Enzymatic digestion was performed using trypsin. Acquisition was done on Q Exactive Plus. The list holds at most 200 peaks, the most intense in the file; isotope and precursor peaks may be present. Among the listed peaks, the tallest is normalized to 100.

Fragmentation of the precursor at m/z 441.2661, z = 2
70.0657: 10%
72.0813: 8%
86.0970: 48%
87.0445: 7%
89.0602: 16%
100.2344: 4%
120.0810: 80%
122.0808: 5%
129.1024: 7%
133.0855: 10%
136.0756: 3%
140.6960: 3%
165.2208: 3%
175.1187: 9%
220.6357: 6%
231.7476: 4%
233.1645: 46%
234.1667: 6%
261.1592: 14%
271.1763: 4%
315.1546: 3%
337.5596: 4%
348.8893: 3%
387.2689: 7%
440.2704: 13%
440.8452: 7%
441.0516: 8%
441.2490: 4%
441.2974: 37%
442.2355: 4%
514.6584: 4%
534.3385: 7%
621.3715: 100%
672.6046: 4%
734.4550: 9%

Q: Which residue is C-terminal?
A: Arginine, R.

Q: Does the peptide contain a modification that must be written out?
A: No modification to report.

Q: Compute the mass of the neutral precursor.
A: Result 880.518 Da; calc: (m/z − 1.00728) × 2.

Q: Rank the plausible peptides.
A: FLSFVLR
Estimated confidence: secure
Next best: none

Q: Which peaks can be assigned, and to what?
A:
- y5, 621.37
- imm F, 120.08
- imm L/I, 86.10
- a2, 233.16
- b2, 261.16
- y1, 175.12
- y6, 734.46
- imm V, 72.08
- y4, 534.34
- y3, 387.27
- a2 iso1, 234.17
- y2-NH3, 271.18

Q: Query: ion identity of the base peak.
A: m/z: 621.3715 | Ion: y5 | Description: the last 5 residues (SFVLR), charge 1+